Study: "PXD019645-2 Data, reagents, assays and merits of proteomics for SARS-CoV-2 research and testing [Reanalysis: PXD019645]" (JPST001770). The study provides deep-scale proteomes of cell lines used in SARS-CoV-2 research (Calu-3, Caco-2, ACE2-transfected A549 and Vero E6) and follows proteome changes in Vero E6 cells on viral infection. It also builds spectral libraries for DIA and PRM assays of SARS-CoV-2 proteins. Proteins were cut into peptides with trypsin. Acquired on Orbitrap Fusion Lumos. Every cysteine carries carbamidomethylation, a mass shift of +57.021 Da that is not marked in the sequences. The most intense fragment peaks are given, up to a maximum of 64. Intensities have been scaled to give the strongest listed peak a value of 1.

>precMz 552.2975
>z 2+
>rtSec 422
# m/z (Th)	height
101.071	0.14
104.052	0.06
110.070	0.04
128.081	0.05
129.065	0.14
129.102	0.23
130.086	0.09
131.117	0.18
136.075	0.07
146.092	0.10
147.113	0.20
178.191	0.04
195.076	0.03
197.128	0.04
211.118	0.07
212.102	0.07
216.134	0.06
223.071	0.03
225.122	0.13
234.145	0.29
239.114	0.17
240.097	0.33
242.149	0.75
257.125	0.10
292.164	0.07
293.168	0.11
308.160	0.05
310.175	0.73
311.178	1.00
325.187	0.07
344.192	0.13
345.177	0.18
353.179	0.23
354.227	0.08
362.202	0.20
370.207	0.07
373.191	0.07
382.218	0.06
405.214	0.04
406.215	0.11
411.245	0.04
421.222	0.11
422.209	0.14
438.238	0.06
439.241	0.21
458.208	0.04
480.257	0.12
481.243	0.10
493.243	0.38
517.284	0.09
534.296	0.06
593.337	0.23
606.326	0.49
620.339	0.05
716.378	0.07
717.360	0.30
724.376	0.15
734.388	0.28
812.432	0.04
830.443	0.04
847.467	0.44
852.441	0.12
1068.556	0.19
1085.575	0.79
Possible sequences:
#1 QQLQLMQSK: almost certain
Molecular formula: C46H82N14O15S
Theoretical neutral mass: 1102.5805 Da
Error: -0.0 ppm
Matched intensity: 54%
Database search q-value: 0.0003
Stretches of unproven order: none
Peak assignments:
147.113: y1
234.145: y2
362.202: y3
493.243: y4
606.326: y5
734.388: y6
847.467: y7
257.125: b2
370.207: b3
129.102: y1-H2O
130.086: y1-NH3
216.134: y2-H2O
344.192: y3-H2O
345.177: y3-NH3
716.378: y6-H2O
717.360: y6-NH3
830.443: y7-NH3
239.114: b2-H2O
240.097: b2-NH3
353.179: b3-NH3
480.257: b4-H2O
481.243: b4-NH3
593.337: b5-H2O
724.376: b6-H2O
852.441: b7-H2O
101.071: a1
242.149: int QL
373.191: int QLM
104.052: imm. M